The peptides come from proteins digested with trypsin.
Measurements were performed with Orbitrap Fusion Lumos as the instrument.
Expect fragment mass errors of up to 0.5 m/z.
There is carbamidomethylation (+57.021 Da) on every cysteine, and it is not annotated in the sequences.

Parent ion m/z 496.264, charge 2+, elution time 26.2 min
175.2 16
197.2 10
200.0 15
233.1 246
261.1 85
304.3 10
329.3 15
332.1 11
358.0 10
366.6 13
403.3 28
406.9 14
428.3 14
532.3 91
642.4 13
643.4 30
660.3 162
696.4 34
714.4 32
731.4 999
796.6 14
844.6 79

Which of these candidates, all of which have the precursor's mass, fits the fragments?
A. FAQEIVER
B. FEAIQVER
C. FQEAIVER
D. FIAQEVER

D = FIAQEVER.

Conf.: secure
Peak labels: y1 175.2, a2 233.1, b2 261.1, y3 403.3, y4 532.3, y5-18 642.4, y5-17 643.4, y5 660.3, y6-17 714.4, y6 731.4, y7 844.6